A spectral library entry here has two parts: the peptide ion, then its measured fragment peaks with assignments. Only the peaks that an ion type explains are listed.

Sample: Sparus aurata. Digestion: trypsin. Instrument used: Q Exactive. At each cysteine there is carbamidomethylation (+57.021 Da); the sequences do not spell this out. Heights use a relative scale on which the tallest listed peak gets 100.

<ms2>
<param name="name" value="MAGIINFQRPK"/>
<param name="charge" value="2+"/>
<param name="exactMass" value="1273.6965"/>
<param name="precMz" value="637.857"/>
<mz>101.071 104.053 120.080 129.102 130.086 147.112 175.089 203.084 242.149 244.164 260.105 345.194 373.188 400.265 528.323 572.330 675.391 772.407 789.433 885.488 902.515 1072.620</mz>
<intensity>28 39 100 40 24 49 31 32 11 10 66 43 19 9 10 15 22 11 71 9 74 23</intensity>
<label>"immonium Q" "immonium M" "immonium F" "y1-H2O" "y1-NH3" "y1" "a2" "b2" "int. AGI" "y2" "b3" "a4" "b4" "y3" "y4" "y10^2" "y5" "y6-NH3" "y6" "y7-NH3" "y7" "y9"</label>
</ms2>
How sure: 99%